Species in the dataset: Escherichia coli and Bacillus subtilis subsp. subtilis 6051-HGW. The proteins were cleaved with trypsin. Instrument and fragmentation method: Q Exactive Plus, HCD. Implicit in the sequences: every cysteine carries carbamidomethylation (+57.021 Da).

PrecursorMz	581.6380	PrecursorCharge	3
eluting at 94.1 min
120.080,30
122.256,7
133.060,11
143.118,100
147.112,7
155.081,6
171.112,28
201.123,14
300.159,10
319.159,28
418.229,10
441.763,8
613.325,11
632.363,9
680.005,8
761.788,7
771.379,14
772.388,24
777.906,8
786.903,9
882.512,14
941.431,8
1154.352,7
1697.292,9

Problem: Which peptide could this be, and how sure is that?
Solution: GIEAFDDLHITLVGDK [firm]

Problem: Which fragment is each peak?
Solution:
ion	m/z
a2	143.118
immonium F	120.080
b2	171.112
y3	319.159
y8	882.512
y11^2	613.325
b3	300.159
y4	418.229
y14^2	786.903
y6	632.363
y8^2	441.763
y14-H2O^2	777.906
y1	147.112

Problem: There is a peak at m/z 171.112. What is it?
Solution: It is b2 at m/z 171.112: the first 2 residues (GI), charge 1+.